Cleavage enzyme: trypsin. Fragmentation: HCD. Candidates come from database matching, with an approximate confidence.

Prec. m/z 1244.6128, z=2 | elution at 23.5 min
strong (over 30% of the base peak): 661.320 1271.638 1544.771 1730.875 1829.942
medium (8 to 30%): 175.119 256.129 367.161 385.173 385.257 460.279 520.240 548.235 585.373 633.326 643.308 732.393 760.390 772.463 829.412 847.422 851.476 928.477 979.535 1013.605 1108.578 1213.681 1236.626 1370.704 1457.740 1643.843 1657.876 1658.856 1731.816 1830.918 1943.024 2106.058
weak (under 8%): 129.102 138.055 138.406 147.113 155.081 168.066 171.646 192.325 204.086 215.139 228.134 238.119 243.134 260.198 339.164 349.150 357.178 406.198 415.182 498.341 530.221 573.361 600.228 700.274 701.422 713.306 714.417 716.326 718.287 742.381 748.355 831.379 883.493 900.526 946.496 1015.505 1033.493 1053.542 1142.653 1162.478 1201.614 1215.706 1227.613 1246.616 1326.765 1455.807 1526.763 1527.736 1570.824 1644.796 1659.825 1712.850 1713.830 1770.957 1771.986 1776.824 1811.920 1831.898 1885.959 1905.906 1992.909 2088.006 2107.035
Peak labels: 147.11: y1 +K, 260.20: y2 +L, 460.28: y4 +AE, 573.36: y5 +I, 701.42: y6 +Q, 772.46: y7 +A, 900.53: y8 +Q, 1013.61: y9 +L, 1142.65: y10 +E, 1213.68: y11 +A, 1326.77: y12 +I, 1455.81: y13 +Q(deam), 1570.82: y14 +D, 1657.88: y15 +S, 1770.96: y16 +L, 1885.96: y17 +D, 243.13: b2 +LE, 415.18: b4 +GD, 718.29: b7 +STD, 831.38: b8 +L, 1162.48: b11 +SDQ(deam), 129.10: y1-18, 883.49: y8-17, 700.27: b7-18, 215.14: a2
Peptide: LEGDSTDLSDQ(deam)IAELQAQIAELK (confidence 90%)
Modified residues: deamidation on Q11 | Calculated mass: 2487.2228 Da | Mass error: -4.7 ppm | Matched intensity: 14% | Observed mass: 2487.211 Da